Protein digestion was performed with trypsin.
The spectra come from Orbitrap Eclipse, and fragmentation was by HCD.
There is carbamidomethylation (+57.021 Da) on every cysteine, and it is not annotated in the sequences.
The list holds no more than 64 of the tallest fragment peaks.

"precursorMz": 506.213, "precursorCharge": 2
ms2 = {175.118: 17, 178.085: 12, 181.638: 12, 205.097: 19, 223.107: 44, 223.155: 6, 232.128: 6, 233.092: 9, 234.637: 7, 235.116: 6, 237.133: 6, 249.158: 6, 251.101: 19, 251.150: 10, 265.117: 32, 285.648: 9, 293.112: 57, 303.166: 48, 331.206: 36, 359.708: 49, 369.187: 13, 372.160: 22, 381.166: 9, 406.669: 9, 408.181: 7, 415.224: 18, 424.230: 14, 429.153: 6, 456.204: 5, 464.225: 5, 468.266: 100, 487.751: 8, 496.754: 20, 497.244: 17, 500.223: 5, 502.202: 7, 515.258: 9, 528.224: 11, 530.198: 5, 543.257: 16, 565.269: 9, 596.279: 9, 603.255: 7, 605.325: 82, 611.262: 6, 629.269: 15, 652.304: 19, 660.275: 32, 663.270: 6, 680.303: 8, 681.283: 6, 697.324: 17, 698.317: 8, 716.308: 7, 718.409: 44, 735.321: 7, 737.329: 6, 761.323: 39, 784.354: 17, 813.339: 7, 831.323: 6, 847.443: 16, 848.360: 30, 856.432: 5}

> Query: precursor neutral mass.
Subtract 1.00728 from the m/z and multiply the result by 2: 1010.411 Da.

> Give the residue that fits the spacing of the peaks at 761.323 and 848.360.
The residue matching the gap of 87.037 is serine (S), residue mass 87.032.

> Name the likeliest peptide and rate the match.
YSTGSM(ox)HVN - 0.99

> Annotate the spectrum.
a2 (223.107), y7 (761.323), y6 (660.275), y8 (848.360), y7-H2O 2+ (372.160), b2 (251.101), y8-CH4SO (784.354), y7-CH4SO (697.324), y3 (369.187), y7 2+ (381.166), y6-CH4SO (596.279), b2-H2O (233.092), y5 (603.255), y2 (232.128), y8-NH3 (831.323), int GSM(ox)H (429.153)

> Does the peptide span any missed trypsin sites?
There are none.

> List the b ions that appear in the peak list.
b2.